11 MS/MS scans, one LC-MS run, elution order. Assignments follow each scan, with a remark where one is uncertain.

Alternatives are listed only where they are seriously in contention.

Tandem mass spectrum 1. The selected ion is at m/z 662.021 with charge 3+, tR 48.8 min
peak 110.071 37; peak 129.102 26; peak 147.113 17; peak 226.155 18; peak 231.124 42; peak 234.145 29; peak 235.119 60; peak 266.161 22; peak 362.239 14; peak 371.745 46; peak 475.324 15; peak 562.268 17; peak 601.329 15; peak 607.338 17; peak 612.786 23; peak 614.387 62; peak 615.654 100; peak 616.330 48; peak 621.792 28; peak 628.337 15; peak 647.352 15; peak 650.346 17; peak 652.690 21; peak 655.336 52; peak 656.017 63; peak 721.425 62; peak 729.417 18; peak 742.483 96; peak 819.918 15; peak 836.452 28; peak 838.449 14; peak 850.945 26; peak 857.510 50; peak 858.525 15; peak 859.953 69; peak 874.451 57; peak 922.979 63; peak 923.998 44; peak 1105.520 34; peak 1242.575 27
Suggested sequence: none found

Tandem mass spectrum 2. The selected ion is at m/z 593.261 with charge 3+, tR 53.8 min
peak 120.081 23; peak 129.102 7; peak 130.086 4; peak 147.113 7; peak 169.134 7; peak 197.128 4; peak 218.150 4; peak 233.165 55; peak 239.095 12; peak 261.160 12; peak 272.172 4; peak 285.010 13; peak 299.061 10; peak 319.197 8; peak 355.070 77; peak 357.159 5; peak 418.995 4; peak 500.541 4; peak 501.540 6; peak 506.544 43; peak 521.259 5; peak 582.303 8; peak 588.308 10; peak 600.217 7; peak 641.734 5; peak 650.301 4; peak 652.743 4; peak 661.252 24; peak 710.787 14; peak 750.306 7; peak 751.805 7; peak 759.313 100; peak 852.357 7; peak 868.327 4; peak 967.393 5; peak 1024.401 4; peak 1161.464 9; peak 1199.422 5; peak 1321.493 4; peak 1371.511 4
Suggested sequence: LFPVC[Carbamidomethyl]HD[Carbamidomethyl]SDESDTAK (low); else LFPVC[Carbamidomethyl]H[Carbamidomethyl]DSDESDTAK (very low)
Localization is not certain.
Assignments, assuming the first: 147.113 -> y1 | 218.150 -> y2 | 319.197 -> y3 | 521.259 -> y5 | 650.301 -> y6 | 852.357 -> y8 | 1024.401 -> y9 | 1161.464 -> y10 | 1321.493 -> y11 | 661.252 -> y11^2+ | 710.787 -> y12^2+ | 759.313 -> y13^2+ | 506.544 -> y13^3+ | 261.160 -> b2 | 129.102 -> y1-H2O | 130.086 -> y1-NH3 | 652.743 -> y11-NH3^2+ | 750.306 -> y13-H2O^2+ | 233.165 -> a2 | 169.134 -> internal PV-CO | 197.128 -> internal PV | 357.159 -> internal PVC[Carbamidomethyl] | 120.081 -> imm(F)

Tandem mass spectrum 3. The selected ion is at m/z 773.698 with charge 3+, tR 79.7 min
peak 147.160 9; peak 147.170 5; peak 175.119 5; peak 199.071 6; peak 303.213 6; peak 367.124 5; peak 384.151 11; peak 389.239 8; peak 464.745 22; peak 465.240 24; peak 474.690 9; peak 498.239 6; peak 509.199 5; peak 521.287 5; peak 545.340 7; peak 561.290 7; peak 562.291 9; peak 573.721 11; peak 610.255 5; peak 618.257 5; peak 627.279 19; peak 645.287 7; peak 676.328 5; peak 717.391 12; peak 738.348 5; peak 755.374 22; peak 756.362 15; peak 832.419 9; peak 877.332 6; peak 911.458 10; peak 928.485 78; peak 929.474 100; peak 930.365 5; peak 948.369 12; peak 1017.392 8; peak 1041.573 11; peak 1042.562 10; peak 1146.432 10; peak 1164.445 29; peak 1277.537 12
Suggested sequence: SPSM[Oxidation]AQDSGASELLPN[Deamidated]GDLEKR (high)
Elemental formula: C94H155N27O39S; Theoretical neutral mass: 2318.0696 Da; Bond coverage: 11 of 21; Order not fixed by the main ion series: S1-Q6, D7-G9, S11-E12, G17-D18, L19-E20
Assignments: 175.119 -> y1 | 303.213 -> y2 | 545.340 -> y4 | 717.391 -> y6 | 832.419 -> y7 | 929.474 -> y8 | 465.240 -> y8^2+ | 1042.562 -> y9 | 618.257 -> b6 | 877.332 -> b9 | 948.369 -> b10 | 1164.445 -> b12 | 1277.537 -> b13 | 911.458 -> y8-H2O | 930.365 -> b10-H2O | 1017.392 -> b11-H2O | 1146.432 -> b12-H2O

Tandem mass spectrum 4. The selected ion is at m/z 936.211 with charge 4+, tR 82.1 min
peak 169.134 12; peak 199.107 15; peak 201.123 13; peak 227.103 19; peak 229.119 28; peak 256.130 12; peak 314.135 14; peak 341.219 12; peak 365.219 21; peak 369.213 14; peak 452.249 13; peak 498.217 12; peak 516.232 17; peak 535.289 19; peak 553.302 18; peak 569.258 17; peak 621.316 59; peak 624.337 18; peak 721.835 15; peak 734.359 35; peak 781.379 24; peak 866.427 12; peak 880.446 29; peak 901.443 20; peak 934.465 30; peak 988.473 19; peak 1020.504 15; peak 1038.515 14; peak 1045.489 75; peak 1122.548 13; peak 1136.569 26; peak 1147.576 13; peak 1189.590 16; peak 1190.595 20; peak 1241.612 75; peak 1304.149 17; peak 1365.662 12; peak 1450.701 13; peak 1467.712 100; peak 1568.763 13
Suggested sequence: VEEASPPAVQQPTDPASPTVATTPEPVGSD[Dehydrated]AGDKNATK (very low); else VEEASPPAVQQPTDPASPTVATTPEPVGSDAGD[Dehydrated]KNATK (very low); else VEEASPPAVQQPTDPASPTVATTPEPVGSDAGDKNAT[Dehydrated]K (very low)
Localization is not certain.
Assignments, assuming the first: 901.443 -> y9 | 988.473 -> y10 | 1045.489 -> y11 | 1241.612 -> y13 | 621.316 -> y13^2+ | 1467.712 -> y15 | 734.359 -> y15^2+ | 1568.763 -> y16 | 229.119 -> b2 | 516.232 -> b5 | 781.379 -> b8 | 880.446 -> b9 | 1136.569 -> b11 | 1450.701 -> y15-NH3 | 498.217 -> b5-H2O | 201.123 -> a2 | 199.107 -> internal PT | 227.103 -> internal PE | 256.130 -> internal ASP | 314.135 -> internal PTD | 365.219 -> internal PPAV | 369.213 -> internal PTVA | 553.302 -> internal PASPTV | 569.258 -> internal PTDPAS

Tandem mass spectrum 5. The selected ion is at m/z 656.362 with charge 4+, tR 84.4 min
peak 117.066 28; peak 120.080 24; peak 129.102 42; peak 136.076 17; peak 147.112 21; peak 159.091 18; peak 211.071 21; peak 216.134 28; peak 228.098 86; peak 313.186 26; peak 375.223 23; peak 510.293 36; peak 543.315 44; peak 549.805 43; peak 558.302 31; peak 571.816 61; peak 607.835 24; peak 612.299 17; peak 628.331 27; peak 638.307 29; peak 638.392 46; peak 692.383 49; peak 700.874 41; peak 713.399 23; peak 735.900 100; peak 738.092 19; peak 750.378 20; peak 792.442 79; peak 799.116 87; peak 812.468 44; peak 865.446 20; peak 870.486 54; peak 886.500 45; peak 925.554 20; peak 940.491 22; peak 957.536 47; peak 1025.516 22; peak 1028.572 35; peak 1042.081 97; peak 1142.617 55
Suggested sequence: no confident match

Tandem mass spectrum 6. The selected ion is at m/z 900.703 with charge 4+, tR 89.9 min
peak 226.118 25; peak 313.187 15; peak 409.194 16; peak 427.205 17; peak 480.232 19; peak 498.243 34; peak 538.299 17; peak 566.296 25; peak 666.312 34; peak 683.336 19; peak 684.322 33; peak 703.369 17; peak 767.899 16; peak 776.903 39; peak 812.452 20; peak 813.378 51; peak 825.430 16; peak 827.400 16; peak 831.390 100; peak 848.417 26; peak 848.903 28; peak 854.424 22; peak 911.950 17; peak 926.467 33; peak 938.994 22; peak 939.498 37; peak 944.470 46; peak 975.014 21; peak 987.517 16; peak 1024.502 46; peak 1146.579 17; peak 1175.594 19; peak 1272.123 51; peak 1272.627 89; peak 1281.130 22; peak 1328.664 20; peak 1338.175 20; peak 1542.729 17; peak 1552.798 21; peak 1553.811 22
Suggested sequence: VTVEHPDKLEEKFPQVAATGDGPD[Dehydrated]IIFWAHDR (very low); else VTVEHPDKLEEKFPQVAATGD[Dehydrated]GPDIIFWAHDR (very low)
Localization is not certain.
Assignments, assuming the first: 427.205 -> y3 | 498.243 -> y4 | 684.322 -> y5 | 831.390 -> y6 | 944.470 -> y7 | 911.950 -> y17^2+ | 1024.502 -> y19^2+ | 683.336 -> y19^3+ | 566.296 -> b5 | 703.369 -> b12^2+ | 1552.798 -> b13 | 776.903 -> b13^2+ | 825.430 -> b14^2+ | 938.994 -> b16^2+ | 1146.579 -> b21^2+ | 1272.123 -> b24^2+ | 848.417 -> b24^3+ | 1328.664 -> b25^2+ | 409.194 -> y3-H2O | 480.232 -> y4-H2O | 666.312 -> y5-H2O | 813.378 -> y6-H2O | 926.467 -> y7-H2O | 767.899 -> b13-H2O^2+ | 538.299 -> a5 | 226.118 -> internal PQ | 939.498 -> b16^2+ isotope | 1272.627 -> b24^2+ isotope | 1553.811 -> b13 isotope

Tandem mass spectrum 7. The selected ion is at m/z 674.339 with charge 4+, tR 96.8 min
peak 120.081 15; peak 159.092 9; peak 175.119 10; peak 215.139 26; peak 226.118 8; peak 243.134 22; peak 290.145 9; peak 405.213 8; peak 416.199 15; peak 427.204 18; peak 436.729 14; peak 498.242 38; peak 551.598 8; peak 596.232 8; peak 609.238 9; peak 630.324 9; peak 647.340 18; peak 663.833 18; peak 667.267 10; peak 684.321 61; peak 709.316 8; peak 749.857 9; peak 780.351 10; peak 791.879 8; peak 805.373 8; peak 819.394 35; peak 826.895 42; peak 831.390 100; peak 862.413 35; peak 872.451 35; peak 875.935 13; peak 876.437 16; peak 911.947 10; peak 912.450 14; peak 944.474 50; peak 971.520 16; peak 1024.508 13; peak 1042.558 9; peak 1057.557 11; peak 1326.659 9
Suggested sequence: LEEKFPQVAAT[Dehydrated]GDGPDIIFWAHDR (moderate); else LEEKFPQVAATGD[Dehydrated]GPDIIFWAHDR (very low)
Localization is not certain.
Assignments, assuming the first: 175.119 -> y1 | 290.145 -> y2 | 427.204 -> y3 | 498.242 -> y4 | 684.321 -> y5 | 831.390 -> y6 | 416.199 -> y6^2+ | 944.474 -> y7 | 1057.557 -> y8 | 1326.659 -> y11 | 663.833 -> y11^2+ | 749.857 -> y13^2+ | 826.895 -> y15^2+ | 551.598 -> y15^3+ | 862.413 -> y16^2+ | 911.947 -> y17^2+ | 1024.508 -> y19^2+ | 243.134 -> b2 | 647.340 -> b5 | 872.451 -> b7 | 436.729 -> b7^2+ | 971.520 -> b8 | 1042.558 -> b9 | 819.394 -> b16^2+ | 875.935 -> b17^2+ | 215.139 -> a2 | 226.118 -> internal PQ | 405.213 -> internal EKF | 120.081 -> imm(F) | 159.092 -> imm(W) | 876.437 -> b17^2+ isotope | 912.450 -> y17^2+ isotope

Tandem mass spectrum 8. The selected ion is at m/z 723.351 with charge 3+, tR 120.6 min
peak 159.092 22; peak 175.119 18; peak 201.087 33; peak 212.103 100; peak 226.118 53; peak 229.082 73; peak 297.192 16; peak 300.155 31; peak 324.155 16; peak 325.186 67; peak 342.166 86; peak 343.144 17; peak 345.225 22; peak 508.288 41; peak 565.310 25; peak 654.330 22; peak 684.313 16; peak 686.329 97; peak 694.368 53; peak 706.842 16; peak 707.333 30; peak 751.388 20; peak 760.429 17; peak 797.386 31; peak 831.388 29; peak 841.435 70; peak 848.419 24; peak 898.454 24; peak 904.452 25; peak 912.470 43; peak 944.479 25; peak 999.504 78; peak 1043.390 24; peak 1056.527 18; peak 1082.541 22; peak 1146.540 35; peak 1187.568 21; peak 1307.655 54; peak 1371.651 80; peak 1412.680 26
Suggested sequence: [Acetyl]-GEIMPNIPQM[Oxidation]SAFWYAVR (moderate)
Assignments: 175.119 -> y1 | 345.225 -> y3 | 508.288 -> y4 | 694.368 -> y5 | 841.435 -> y6 | 912.470 -> y7 | 999.504 -> y8 | 1146.540 -> y9 | 1371.651 -> y11 | 686.329 -> y11^2+ | 848.419 -> y14^2+ | 229.082 -> b2 | 342.166 -> b3 | 797.386 -> b7 | 1082.541 -> y9-CH4SO | 1307.655 -> y11-CH4SO | 654.330 -> y11-CH4SO^2+ | 324.155 -> b3-H2O | 201.087 -> a2 | 212.103 -> internal PN | 226.118 -> internal PQ | 325.186 -> internal PNI | 343.144 -> internal MPN | 159.092 -> imm(W)

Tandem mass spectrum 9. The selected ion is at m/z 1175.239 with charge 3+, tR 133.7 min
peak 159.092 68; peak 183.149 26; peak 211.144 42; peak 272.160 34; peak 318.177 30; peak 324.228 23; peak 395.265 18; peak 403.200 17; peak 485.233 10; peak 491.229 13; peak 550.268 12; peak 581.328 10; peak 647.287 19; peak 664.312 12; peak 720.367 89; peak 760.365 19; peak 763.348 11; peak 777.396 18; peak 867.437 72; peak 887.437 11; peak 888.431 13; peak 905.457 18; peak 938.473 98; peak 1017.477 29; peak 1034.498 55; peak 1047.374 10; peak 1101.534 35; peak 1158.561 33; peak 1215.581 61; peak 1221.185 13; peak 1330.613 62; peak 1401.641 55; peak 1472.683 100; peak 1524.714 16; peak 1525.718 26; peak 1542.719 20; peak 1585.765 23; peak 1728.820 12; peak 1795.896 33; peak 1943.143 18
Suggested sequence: unassigned

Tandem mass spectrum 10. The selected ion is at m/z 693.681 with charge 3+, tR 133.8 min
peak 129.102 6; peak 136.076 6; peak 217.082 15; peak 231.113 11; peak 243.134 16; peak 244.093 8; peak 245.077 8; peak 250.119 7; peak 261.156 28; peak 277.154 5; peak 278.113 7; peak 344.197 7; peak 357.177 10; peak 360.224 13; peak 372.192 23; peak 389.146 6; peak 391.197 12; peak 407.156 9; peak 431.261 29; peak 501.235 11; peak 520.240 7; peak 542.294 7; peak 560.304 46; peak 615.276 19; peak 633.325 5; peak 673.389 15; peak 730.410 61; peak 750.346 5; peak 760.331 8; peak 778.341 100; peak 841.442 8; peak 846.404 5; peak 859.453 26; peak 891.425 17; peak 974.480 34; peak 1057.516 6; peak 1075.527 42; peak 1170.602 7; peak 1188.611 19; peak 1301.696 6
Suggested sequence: [Glu->pyro-Glu]-EFLENYLLTDEGLEAVNK (moderate)
Assignments: 261.156 -> y2 | 360.224 -> y3 | 431.261 -> y4 | 560.304 -> y5 | 673.389 -> y6 | 730.410 -> y7 | 859.453 -> y8 | 974.480 -> y9 | 1075.527 -> y10 | 1188.611 -> y11 | 1301.696 -> y12 | 372.192 -> b3 | 501.235 -> b4 | 615.276 -> b5 | 778.341 -> b6 | 891.425 -> b7 | 129.102 -> y1-H2O | 542.294 -> y5-H2O | 841.442 -> y8-H2O | 1057.516 -> y10-H2O | 1170.602 -> y11-H2O | 760.331 -> b6-H2O | 231.113 -> a2 | 344.197 -> a3 | 750.346 -> a6 | 217.082 -> internal TD | 243.134 -> internal LE | 244.093 -> internal EN | 245.077 -> internal DE | 250.119 -> internal NY-CO | 277.154 -> internal YL | 278.113 -> internal NY | 357.177 -> internal LEN | 389.146 -> internal ENY-H2O | 391.197 -> internal NYL | 407.156 -> internal ENY | 520.240 -> internal LENY | 136.076 -> imm(Y)

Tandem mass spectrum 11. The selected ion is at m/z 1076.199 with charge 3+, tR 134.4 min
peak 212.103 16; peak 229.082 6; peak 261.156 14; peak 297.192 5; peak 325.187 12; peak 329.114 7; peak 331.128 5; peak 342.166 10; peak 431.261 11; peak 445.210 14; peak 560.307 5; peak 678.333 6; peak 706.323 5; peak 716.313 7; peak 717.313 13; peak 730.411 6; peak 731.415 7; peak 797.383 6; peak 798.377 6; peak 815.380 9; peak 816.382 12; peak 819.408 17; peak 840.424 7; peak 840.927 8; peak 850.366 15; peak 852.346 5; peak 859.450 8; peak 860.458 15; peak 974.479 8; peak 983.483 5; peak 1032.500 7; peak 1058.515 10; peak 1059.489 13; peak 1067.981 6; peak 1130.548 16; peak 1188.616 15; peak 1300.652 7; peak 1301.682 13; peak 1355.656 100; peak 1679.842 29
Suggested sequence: IAATM[Oxidation]ENAQK[Acetyl]GEIMPNIPQMSAFWYAVR at M+1 (very low); else IAATMENAQK[Acetyl]GEIM[Oxidation]PNIPQMSAFWYAVR at M+1 (very low); else [Acetyl]-IAATMENAQKGEIM[Oxidation]PNIPQMSAFWYAVR at M+1 (very low)
Localization is not certain.
Assignments, assuming the first: 1130.548 -> y9 | 1355.656 -> y11 | 678.333 -> y11^2+ | 1679.842 -> y14 | 840.424 -> y14^2+ | 325.187 -> internal PNI | 840.927 -> y14^2+ isotope

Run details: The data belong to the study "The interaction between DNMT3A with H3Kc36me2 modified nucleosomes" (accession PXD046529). The sample is from Homo sapiens. DNMT3A1(1-427):H3Kc36me2 nucleosome complex cross-linked with EDC/sulfo-NHS, high-MW SDS-PAGE bands excised, trypsin digested, StageTip desalted; EASY-Spray 50 cm C18 nanoLC, Orbitrap Fusion Lumos, DDA, HCD, high/high acquisition. The sample: material: recombinant DNMT3A1 (1-427) in complex with H3Kc36me2 nucleosomes; treatment: EDC/sulfo-NHS cross-linking; extract: gel bands above DNMT3A1 1-427, tryptic digest. The protease here was trypsin. MS/MS acquired on Orbitrap Fusion Lumos.